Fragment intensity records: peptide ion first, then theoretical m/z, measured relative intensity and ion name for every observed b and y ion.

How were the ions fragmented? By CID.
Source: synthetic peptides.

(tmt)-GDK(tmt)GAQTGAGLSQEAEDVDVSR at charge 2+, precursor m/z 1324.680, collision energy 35
• 402.219/0.05 [b_2]
• 476.246/0.04 [y_4]
• 575.315/0.24 [y_5]
• 690.342/0.10 [y_6]
• 759.477/0.07 [b_3]
• 815.452/0.02 [b_13^2+]
• 816.498/0.04 [b_4]
• 819.384/0.02 [y_7]
• 879.973/0.02 [b_14^2+]
• 887.535/0.04 [b_5]
• 890.421/0.17 [y_8]
• 915.492/0.01 [b_15^2+]
• 980.013/0.01 [b_16^2+]
• 1015.594/0.11 [b_6]
• 1019.464/0.04 [y_9]
• 1037.526/0.08 [b_17^2+]
• 1087.061/0.02 [b_18^2+]
• 1116.641/0.06 [b_7]
• 1124.074/1.00 [y_20^2+]
• 1144.574/0.14 [b_19^2+]
• 1147.523/0.05 [y_10]
• 1173.663/0.07 [b_8]
• 1181.588/0.06 [y_21^2+]
• 1194.108/0.07 [b_20^2+]
• 1234.555/0.10 [y_11]
• 1237.624/0.15 [b_21^2+]
• 1244.700/0.12 [b_9]
• 1301.721/0.09 [b_10]
• 1347.639/0.03 [y_12]
• 1404.660/0.10 [y_13]
• 1414.805/0.08 [b_11]
• 1475.697/0.06 [y_14]
• 1501.838/0.04 [b_12]
• 1532.719/0.13 [y_15]
• 1629.896/0.05 [b_13]
• 1633.766/0.11 [y_16]
• 1758.939/0.16 [b_14]
• 1761.825/0.04 [y_17]
• 1829.976/0.05 [b_15]
• 1832.862/0.02 [y_18]
• 1889.884/0.07 [y_19]
• 1959.018/0.11 [b_16]

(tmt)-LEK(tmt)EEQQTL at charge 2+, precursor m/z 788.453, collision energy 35
• 343.254/0.09 [b_1]
• 472.297/0.13 [b_2]
• 479.802/0.19 [b_4^2+]
• 489.267/0.02 [y_4]
• 544.324/0.43 [b_5^2+]
• 552.809/0.04 [y_7^2+]
• 608.353/0.44 [b_6^2+]
• 617.330/0.07 [y_8^2+]
• 672.382/1.00 [b_7^2+]
• 722.906/0.57 [b_8^2+]
• 829.555/0.04 [b_3]
• 958.597/0.08 [b_4]
• 1087.640/0.16 [b_5]
• 1104.610/0.13 [y_7]
• 1215.698/0.15 [b_6]
• 1233.652/0.08 [y_8]
• 1343.757/0.02 [b_7]

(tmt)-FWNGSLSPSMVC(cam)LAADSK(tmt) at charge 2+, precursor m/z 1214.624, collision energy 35
• 376.276/0.09 [y_1]
• 377.239/0.13 [b_1]
• 463.308/0.81 [y_2]
• 563.318/0.12 [b_2]
• 578.335/0.14 [y_3]
• 649.372/0.23 [y_4]
• 677.361/0.19 [b_3]
• 704.362/0.02 [y_11^2+]
• 720.409/0.23 [y_5]
• 734.382/0.12 [b_4]
• 747.878/0.01 [y_12^2+]
• 804.420/0.05 [y_13^2+]
• 821.414/0.42 [b_5]
• 833.493/0.15 [y_6]
• 933.469/0.02 [y_16^2+]
• 934.498/0.53 [b_6]
• 993.524/0.48 [y_7]
• 1021.530/1.00 [b_7]
• 1026.508/0.03 [y_17^2+]
• 1092.592/0.21 [y_8]
• 1118.583/0.02 [b_8]
• 1205.615/0.07 [b_9]
• 1223.633/0.05 [y_9]
• 1310.665/0.07 [y_10]
• 1336.656/0.13 [b_10]
• 1407.717/0.94 [y_11]
• 1435.724/0.21 [b_11]
• 1494.749/0.47 [y_12]
• 1595.755/0.08 [b_12]
• 1607.833/0.11 [y_13]
• 1694.865/0.04 [y_14]
• 1708.839/0.06 [b_13]
• 1751.887/0.13 [y_15]
• 1779.876/0.10 [b_14]
• 1850.913/0.06 [b_15]
• 1865.930/0.08 [y_16]
• 1965.940/0.37 [b_16]

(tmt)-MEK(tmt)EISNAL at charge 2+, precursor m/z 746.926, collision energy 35
• 361.211/0.05 [b_1]
• 488.781/0.49 [b_4^2+]
• 490.253/0.12 [b_2]
• 545.323/0.45 [b_5^2+]
• 566.824/0.02 [y_8^2+]
• 588.839/0.37 [b_6^2+]
• 646.341/1.00 [y_6]
• 681.379/0.84 [b_8^2+]
• 847.511/0.03 [b_3]
• 976.554/0.08 [b_4]
• 1003.599/0.12 [y_7]
• 1089.638/0.07 [b_5]
• 1132.641/0.09 [y_8]
• 1176.670/0.04 [b_6]

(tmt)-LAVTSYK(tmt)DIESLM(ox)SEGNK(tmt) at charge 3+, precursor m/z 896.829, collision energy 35
• 343.254/0.07 [b_1]
• 376.276/0.14 [y_1]
• 414.291/0.07 [b_2]
• 513.360/0.07 [b_3]
• 547.340/0.14 [y_3]
• 611.384/0.07 [b_7^2+]
• 668.897/0.50 [b_8^2+]
• 676.383/0.07 [y_4]
• 725.440/0.14 [b_9^2+]
• 763.415/0.21 [y_5]
• 789.961/0.50 [b_10^2+]
• 833.477/0.29 [b_11^2+]
• 864.503/1.00 [b_6]
• 963.537/0.14 [b_13^2+]
• 1071.574/0.07 [b_15^2+]
• 1088.564/0.07 [y_15^2+]
• 1110.566/0.07 [y_8]
• 1157.106/0.07 [b_17^2+]
• 1173.617/0.14 [y_17^2+]
• 1352.693/0.07 [y_10]

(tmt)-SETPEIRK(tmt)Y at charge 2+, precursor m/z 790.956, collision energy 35
• 317.202/0.05 [b_1]
• 404.766/0.02 [y_4^2+]
• 446.245/0.17 [b_2]
• 469.287/0.02 [y_5^2+]
• 517.813/0.04 [y_6^2+]
• 521.790/0.22 [b_7^2+]
• 539.339/0.08 [y_2]
• 547.292/0.13 [b_3]
• 568.337/0.19 [y_7^2+]
• 632.859/0.02 [y_8^2+]
• 644.345/0.09 [b_4]
• 695.440/0.03 [y_3]
• 700.419/0.15 [b_8^2+]
• 773.388/1.00 [b_5]
• 808.524/0.40 [y_4]
• 886.472/0.02 [b_6]
• 937.567/0.01 [y_5]
• 1034.620/0.16 [y_6]
• 1042.573/0.05 [b_7]
• 1135.667/0.15 [y_7]
• 1264.710/0.04 [y_8]

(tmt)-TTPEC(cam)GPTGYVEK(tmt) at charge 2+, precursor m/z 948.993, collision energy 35
• 331.218/0.13 [b_1]
• 376.276/0.29 [y_1]
• 432.266/0.36 [b_2]
• 505.318/0.26 [y_2]
• 511.790/0.01 [y_7^2+]
• 604.387/0.23 [y_3]
• 620.316/0.03 [y_9^2+]
• 658.361/0.30 [b_4]
• 733.363/0.18 [y_11^2+]
• 767.450/0.11 [y_4]
• 783.887/0.15 [y_12^2+]
• 818.392/0.19 [b_5]
• 824.472/0.20 [y_5]
• 875.413/0.19 [b_6]
• 925.519/0.07 [y_6]
• 1022.572/0.27 [y_7]
• 1073.513/0.09 [b_8]
• 1079.593/0.38 [y_8]
• 1130.535/0.07 [b_9]
• 1239.624/0.36 [y_9]
• 1293.598/0.16 [b_10]
• 1368.667/0.05 [y_10]
• 1392.667/0.20 [b_11]
• 1465.719/1.00 [y_11]
• 1521.709/0.32 [b_12]
• 1566.767/0.19 [y_12]

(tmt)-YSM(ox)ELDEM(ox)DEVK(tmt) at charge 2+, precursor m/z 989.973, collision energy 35
• 376.276/0.40 [y_1]
• 475.344/0.20 [y_2]
• 604.387/1.00 [y_3]
• 1375.559/0.40 [b_9]

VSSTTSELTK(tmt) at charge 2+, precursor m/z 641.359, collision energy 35
• 375.187/0.10 [b_4]
• 376.276/0.81 [y_1]
• 454.269/0.02 [y_6^2+]
• 476.235/0.09 [b_5]
• 477.323/1.00 [y_2]
• 504.792/0.11 [y_7^2+]
• 548.308/0.26 [y_8^2+]
• 563.267/0.65 [b_6]
• 590.407/0.95 [y_3]
• 591.824/0.42 [y_9^2+]
• 692.310/0.18 [b_7]
• 719.450/0.34 [y_4]
• 805.394/0.30 [b_8]
• 806.482/0.45 [y_5]
• 906.441/0.22 [b_9]
• 907.530/0.23 [y_6]
• 1008.577/0.03 [y_7]
• 1095.609/0.03 [y_8]